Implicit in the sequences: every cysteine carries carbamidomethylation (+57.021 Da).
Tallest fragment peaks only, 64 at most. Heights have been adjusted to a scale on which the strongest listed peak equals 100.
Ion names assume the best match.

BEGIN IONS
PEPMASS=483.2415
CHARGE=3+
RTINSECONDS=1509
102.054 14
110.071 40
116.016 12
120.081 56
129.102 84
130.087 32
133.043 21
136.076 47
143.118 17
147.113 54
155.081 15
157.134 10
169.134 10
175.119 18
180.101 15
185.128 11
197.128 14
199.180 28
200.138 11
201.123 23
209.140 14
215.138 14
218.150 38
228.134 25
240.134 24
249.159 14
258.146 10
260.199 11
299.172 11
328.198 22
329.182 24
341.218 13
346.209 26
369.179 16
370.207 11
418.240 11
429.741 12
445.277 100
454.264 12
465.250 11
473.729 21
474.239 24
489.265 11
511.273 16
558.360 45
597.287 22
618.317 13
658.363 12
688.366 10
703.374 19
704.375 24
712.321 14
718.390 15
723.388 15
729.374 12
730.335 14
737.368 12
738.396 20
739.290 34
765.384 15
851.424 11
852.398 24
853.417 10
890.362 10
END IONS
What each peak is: 147.11 = y1, 218.15 = y2, 346.21 = y3, 445.28 = y4, 558.36 = y5, 718.39 = y6, 258.15 = b2, 730.34 = b6, 890.36 = b7, 129.10 = y1-H2O, 130.09 = y1-NH3, 200.14 = y2-H2O, 201.12 = y2-NH3, 328.20 = y3-H2O, 329.18 = y3-NH3, 240.13 = b2-H2O, 369.18 = b3-H2O, 597.29 = b5-H2O, 712.32 = b6-H2O, 102.05 = a1, 299.17 = int VQA, 341.22 = int LVQ, 133.04 = immonium C(cam)
Matches:
1. EKEIDDCLVQAK (99%)
Molecular formula: C60H102N16O23S
Error: +0.2 ppm
Share of listed intensity explained: 47%
Bond coverage: 7 of 11
Order not shown by the fragments: E1-K2, E3-D6

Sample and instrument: Experimental condition: run type: standard. Method used for fragmentation: HCD. These are synthetic peptides, not a digest.